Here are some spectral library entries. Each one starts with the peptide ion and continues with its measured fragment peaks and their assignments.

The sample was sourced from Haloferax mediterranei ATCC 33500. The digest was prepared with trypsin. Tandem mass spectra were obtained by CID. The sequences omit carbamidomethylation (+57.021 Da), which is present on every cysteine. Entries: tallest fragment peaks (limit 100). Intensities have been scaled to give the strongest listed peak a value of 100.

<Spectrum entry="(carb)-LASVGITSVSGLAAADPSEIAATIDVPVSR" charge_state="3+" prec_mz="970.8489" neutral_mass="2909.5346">
<mass>70.064 72.079 86.096 87.053 114.055 157.094 173.128 175.116 187.140 201.124 209.003 235.103 244.131 253.093 262.142 269.157 285.060 293.208 296.126 297.156 313.184 314.133 315.161 330.161 357.696 396.223 405.217 414.231 442.254 458.270 471.254 472.251 499.250 557.332 558.347 568.306 569.290 584.340 586.275 586.308 588.300 614.302 672.364 678.320 684.817 685.390 695.381 697.380 718.868 727.892 736.400 755.365 767.363 775.365 776.906 800.294 802.434 817.736 826.388 840.227 844.537 847.939 853.481 856.441 861.691 883.915 886.489 887.512 888.486 892.492 897.361 900.302 921.314 928.497 932.527 936.117 938.079 948.663 949.954 957.534 959.512 960.768 1009.971 1028.577 1029.564 1046.632 1052.039 1116.517 1133.005 1138.342 1152.976 1156.047 1157.569 1175.222 1189.121 1246.519 1368.694 1454.768 1456.742 1569.807</mass>
<height>23 35 19 11 18 12 12 39 12 23 15 12 18 13 19 16 16 19 11 44 17 15 27 15 18 73 15 29 16 100 67 12 16 30 21 11 19 44 19 11 11 16 44 13 12 30 18 14 13 29 13 19 14 14 15 14 14 11 26 12 19 12 20 21 16 11 31 11 15 13 13 18 17 13 16 19 26 16 23 43 14 13 12 14 12 16 11 11 12 11 13 11 12 15 14 14 13 21 11 14</height>
<ann>"imm. P" "imm. V" "imm. L/I" "" "" "b1" "" "y1" "" "" "" "" "" "" "" "" "" "" "" "b3-H2O" "internal-GLAA" "internal-PSE" "b3" "internal-SEI" "" "b4-H2O" "" "b4" "" "y4" "b5" "" "" "y5" "" "" "internal-PSEIAA" "b6" "" "" "" "" "y6" "" "" "b7" "" "" "" "y14²⁺" "" "" "" "" "y15-NH3²⁺" "" "" "" "" "" "" "y17-NH3²⁺" "b9-H2O" "y17²⁺" "" "" "y8" "" "" "" "" "" "" "" "" "" "" "" "" "y9" "" "" "" "y10" "" "" "" "" "" "" "" "" "" "" "" "" "y29-H2O²⁺" "y14" "b16" "y15"</ann>
</Spectrum>
Assignment confidence: good

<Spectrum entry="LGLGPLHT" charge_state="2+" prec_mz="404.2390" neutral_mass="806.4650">
<mass>84.044 86.095 86.143 86.338 87.097 90.967 91.013 100.112 120.069 140.915 157.436 166.329 166.591 171.112 171.158 175.093 185.095 205.116 216.119 219.591 222.145 228.132 228.171 233.163 234.135 234.208 236.743 256.165 257.125 272.165 285.205 292.521 292.589 297.636 312.004 317.907 319.179 338.179 347.645 352.218 362.985 363.834 370.202 371.006 373.673 374.678 376.160 377.101 381.788 381.856 386.150 390.870 394.686 394.745 395.696 398.806 400.137 402.154 407.156 412.379 427.680 436.140 437.635 439.103 466.742 467.266 468.248 470.234 476.720 487.995 489.247 490.319 506.277 507.253 514.862 515.395 517.869 521.243 524.278 533.221 535.758 548.730 551.354 552.253 569.244 569.282 587.373 593.364 637.362 638.084 639.813 639.865 676.362 677.379 681.888 692.766 694.387 695.399 696.309 785.962</mass>
<height>3 100 1 2 6 16 1 16 10 2 3 3 4 44 3 1 8 11 1 1 7 4 2 1 23 1 2 2 10 7 5 5 4 16 8 1 5 4 4 5 3 2 7 2 3 16 3 5 14 1 1 2 11 1 10 2 13 5 1 7 12 2 7 3 6 16 4 6 6 15 2 3 15 2 7 1 1 5 27 2 4 8 2 5 6 2 4 6 21 1 2 1 10 5 5 3 32 7 1 3</height>
<ann>"" "imm. L/I" "" "" "imm. L/I isotope" "" "" "" "" "" "" "" "" "b2" "" "" "" "" "" "" "" "internal-GLG" "" "" "y4²⁺" "" "" "" "y2" "" "" "" "" "" "" "" "" "" "" "" "" "" "y3" "" "" "" "" "" "" "" "" "" "" "" "" "" "" "" "" "" "" "" "" "" "" "y4" "" "" "" "" "" "" "y5-H2O" "" "" "" "" "" "y5" "" "" "" "b6" "" "" "" "" "" "y6" "" "" "" "" "" "" "" "y7" "" "" ""</ann>
</Spectrum>
Assignment confidence: firm

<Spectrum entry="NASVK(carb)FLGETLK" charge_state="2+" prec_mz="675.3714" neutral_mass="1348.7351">
<mass>60.043 72.079 84.079 86.095 87.055 102.053 104.050 110.069 127.085 129.101 130.087 136.073 137.077 141.067 141.627 145.007 147.113 148.113 155.083 156.075 158.091 159.112 171.105 175.120 176.115 186.086 187.103 201.083 210.084 214.078 234.022 237.097 243.132 254.146 255.105 258.142 284.118 320.051 330.129 354.173 358.205 361.238 372.191 387.266 425.202 465.259 502.264 503.241 519.255 532.245 540.261 547.307 552.328 556.247 561.314 562.209 564.825 570.588 581.257 582.831 583.261 585.219 586.038 596.851 603.271 609.340 618.842 626.238 632.765 646.262 649.843 653.874 657.857 658.358 660.389 666.365 669.288 669.623 670.300 714.828 771.379 775.432 777.129 786.428 787.417 803.758 807.455 808.472 836.408 864.408 877.847 923.742 935.548 961.535 978.555 979.572 1006.453 1078.629 1147.625 1164.658</mass>
<height>17 9 33 20 11 16 15 17 13 21 18 10 12 10 11 8 10 11 9 10 53 33 11 9 14 100 10 9 13 10 13 12 12 18 41 11 13 10 9 19 12 9 14 9 15 10 12 14 11 9 11 31 17 12 12 9 11 13 9 23 15 16 17 15 13 10 11 14 15 12 9 55 9 12 19 17 16 22 12 13 11 11 9 11 11 14 20 11 25 9 9 9 10 28 20 14 9 10 20 21</height>
<ann>"imm. S" "imm. V" "" "imm. L/I" "a1" "imm. E" "" "" "" "y1-H2O" "y1-NH3" "" "" "" "" "" "y1" "" "" "" "a2" "" "" "" "" "b2" "" "" "" "" "" "" "" "" "b3-H2O" "internal-ASV" "" "" "" "b4-H2O" "internal-SVK(carb)" "y3" "b4" "" "" "" "" "" "" "" "" "y5" "" "" "" "" "" "" "" "y10²⁺" "" "" "" "" "" "y11-H2O²⁺" "" "" "" "" "" "" "" "" "y6" "prec-H2O²⁺" "" "" "" "" "" "" "" "" "" "" "y7" "" "" "" "" "" "" "y8-NH3" "y8" "" "" "" "y10-NH3" "y10"</ann>
</Spectrum>
Assignment confidence: good